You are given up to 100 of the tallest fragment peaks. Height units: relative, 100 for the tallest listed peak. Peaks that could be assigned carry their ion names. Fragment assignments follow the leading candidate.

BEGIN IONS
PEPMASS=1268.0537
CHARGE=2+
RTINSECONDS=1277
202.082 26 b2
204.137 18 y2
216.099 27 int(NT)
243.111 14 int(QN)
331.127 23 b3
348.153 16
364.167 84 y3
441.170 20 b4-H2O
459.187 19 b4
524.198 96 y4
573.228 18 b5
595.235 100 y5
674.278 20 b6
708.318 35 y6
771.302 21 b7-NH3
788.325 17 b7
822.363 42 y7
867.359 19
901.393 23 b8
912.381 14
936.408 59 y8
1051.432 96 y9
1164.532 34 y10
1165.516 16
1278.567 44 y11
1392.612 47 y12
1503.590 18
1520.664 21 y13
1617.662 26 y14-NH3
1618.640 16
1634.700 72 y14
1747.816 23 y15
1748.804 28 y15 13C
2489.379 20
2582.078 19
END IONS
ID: NSEQNTNLNQNNIDNNLAC(+57.02)C(+57.02)GK
Match probability: 98%
Mass error: +2.1 ppm
Bond coverage: 19 of 21
Measured neutral mass: 2534.093 Da
Residues whose order the peaks leave open: N1-S2, G21-K22

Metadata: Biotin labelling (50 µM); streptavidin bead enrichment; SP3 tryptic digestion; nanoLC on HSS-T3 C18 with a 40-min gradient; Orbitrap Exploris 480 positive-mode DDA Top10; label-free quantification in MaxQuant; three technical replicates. Sample details: organism: Plasmodium falciparum; strain: NF54; extract: streptavidin pull-down of biotinylated proteins; method: nanoLC-MS/MS Orbitrap Exploris 480 DDA positive mode. The peptides result from digestion with trypsin. Fragment ions were generated by HCD.